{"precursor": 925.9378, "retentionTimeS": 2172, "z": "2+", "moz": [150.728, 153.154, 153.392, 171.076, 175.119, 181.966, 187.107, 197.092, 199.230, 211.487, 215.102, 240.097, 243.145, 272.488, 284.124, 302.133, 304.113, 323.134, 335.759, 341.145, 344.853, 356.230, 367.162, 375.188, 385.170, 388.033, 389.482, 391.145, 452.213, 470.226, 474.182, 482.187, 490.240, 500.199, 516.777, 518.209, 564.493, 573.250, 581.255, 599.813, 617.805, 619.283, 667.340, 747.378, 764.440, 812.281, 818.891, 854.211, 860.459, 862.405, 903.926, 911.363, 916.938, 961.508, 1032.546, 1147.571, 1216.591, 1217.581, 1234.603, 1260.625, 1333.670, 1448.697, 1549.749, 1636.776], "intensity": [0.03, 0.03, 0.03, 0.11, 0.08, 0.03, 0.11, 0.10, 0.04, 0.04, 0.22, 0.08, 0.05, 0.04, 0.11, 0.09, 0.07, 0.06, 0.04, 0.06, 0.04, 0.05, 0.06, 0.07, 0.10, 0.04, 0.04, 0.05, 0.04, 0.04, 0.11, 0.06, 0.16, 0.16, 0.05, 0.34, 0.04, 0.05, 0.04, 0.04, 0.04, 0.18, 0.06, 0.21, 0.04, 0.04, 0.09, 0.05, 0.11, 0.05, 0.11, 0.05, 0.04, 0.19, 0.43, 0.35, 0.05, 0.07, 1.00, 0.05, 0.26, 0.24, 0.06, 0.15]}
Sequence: (+26)-TSSTDVSDATIKEWER (confidence 75%)
Peak annotations: [(175.119, "y1+ +R"), (490.240, "y3+ +WE"), (619.283, "y4+ +E"), (747.378, "y5+ +K"), (860.459, "y6+ +I"), (961.508, "y7+ +T"), (1032.546, "y8+ +A"), (516.777, "y8++"), (1147.571, "y9+ +D"), (1234.603, "y10+ +S"), (617.805, "y10++"), (1333.670, "y11+ +V"), (667.340, "y11++"), (1448.697, "y12+ +D"), (1549.749, "y13+ +T"), (1636.776, "y14+ +S"), (818.891, "y14++"), (862.405, "y15++ +S"), (215.102, "b2+ +(+26)-TS"), (302.133, "b3+ +S"), (518.209, "b5+ +TD"), (1216.591, "y10-H2O+"), (1217.581, "y10-NH3+"), (197.092, "b2-H2O+"), (284.124, "b3-H2O+"), (385.170, "b4-H2O+"), (500.199, "b5-H2O+"), (187.107, "a2+"), (916.938, "parent-H2O++"), (304.113, "internal STD"), (391.145, "internal SSTD")]

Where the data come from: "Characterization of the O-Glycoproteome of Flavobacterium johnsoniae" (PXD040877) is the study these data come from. Taxonomy: Flavobacterium johnsoniae UW101. Sample conditions: strain: UW101; extract: SDS-PAGE gel bands, trypsin digest. The protease used was trypsin. Acquisition instrument: Orbitrap Fusion Lumos.